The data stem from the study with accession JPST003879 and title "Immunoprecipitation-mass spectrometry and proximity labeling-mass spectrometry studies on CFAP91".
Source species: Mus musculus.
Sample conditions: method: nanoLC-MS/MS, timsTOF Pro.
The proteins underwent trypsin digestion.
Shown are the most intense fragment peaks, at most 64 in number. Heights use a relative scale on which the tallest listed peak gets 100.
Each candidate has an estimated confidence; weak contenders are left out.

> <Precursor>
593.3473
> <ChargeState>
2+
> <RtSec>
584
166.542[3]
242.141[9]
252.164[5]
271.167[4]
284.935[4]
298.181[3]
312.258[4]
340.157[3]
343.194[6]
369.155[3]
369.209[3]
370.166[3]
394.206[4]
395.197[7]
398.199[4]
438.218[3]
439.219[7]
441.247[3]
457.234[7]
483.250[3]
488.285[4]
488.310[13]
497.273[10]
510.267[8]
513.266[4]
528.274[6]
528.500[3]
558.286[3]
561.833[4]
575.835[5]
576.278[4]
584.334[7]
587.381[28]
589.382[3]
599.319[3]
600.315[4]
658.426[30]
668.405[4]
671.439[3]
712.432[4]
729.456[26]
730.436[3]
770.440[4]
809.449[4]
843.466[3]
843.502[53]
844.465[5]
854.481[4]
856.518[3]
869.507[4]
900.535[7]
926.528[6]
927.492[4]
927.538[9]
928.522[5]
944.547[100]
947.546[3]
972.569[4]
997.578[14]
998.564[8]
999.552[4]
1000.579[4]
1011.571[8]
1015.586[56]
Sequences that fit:
1. [Carbamidomethyl]-LATNAAVTVLR (85%)
Modifications: carbamidomethylation on the N-terminus
Molecular formula: C51H92N16O16
Calculated monoisotopic mass: 1184.6877 Da
Error: -6.5 ppm
Backbone bonds with an ion: 8 of 10
Order not shown by the fragments: T8-L10
Identified fragments: 343.19 (b3), 439.22 (b4-H2O), 457.23 (b4), 488.31 (y4), 510.27 (b5-H2O), 528.27 (b5), 584.33 (p-H2O(2+)), 587.38 (y5), 599.32 (b6), 658.43 (y6), 712.43 (y7-NH3), 729.46 (y7), 843.50 (y8), 926.53 (y9-H2O), 927.54 (y9-NH3), 944.55 (y9), 997.58 (y10-H2O), 998.56 (y10-NH3), 1011.57 (b10), 1015.59 (y10)